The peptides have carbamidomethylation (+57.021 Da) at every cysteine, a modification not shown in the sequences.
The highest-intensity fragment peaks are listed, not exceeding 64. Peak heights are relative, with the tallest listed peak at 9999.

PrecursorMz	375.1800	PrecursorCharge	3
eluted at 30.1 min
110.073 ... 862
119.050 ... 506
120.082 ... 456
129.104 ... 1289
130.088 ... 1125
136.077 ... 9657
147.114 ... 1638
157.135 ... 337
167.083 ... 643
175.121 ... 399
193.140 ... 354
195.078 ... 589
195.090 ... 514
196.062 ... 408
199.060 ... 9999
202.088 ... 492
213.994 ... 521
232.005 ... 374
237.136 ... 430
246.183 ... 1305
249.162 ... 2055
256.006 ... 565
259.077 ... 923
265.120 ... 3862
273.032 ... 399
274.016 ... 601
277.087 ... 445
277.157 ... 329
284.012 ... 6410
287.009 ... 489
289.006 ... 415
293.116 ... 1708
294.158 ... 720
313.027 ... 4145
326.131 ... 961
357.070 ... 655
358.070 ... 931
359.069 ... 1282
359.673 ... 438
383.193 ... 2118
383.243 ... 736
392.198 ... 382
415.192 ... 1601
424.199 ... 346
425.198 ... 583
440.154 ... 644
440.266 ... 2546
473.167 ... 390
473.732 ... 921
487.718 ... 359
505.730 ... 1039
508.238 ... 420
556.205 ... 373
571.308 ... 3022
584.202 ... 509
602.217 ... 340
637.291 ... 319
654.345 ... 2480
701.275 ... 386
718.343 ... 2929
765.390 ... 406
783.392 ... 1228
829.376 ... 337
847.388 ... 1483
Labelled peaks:
  147.11 y1
  246.18 y2
  383.24 y3
  440.27 y4
  571.31 y5
  718.34 y6
  359.67 y6(2+)
  847.39 y7
  424.20 y7(2+)
  505.73 y8(2+)
  277.16 b2
  129.10 y1-H2O
  130.09 y1-NH3
  654.35 y6-CH4SO
  783.39 y7-CH4SO
  829.38 y7-H2O
  392.20 y7-CH4SO(2+)
  415.19 y7-H2O(2+)
  473.73 y8-CH4SO(2+)
  249.16 a2
  294.16 int. GHV
  326.13 int. MGH
  425.20 int. MGHV
  440.15 int. YEM[+15.9949]
  473.17 int. M[+15.9949]MGH
  110.07 immonium H
  136.08 immonium Y
Peptide call: IYEM[+15.9949]MGHVK, good, 85%; else IYEMM[+15.9949]GHVK, speculative, 5%
Too few site-determining ions to place the modification firmly.
Modified residues: oxidation on M4 | Chemical formula: C49H78N12O14S2 | Mass error: -1.8 ppm | Explained intensity: 48% | Bond coverage: 8 of 8 | Order taken from the database: none

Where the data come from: Sample origin: Homo sapiens. Proteolysis was carried out with trypsin. Frag. method: HCD.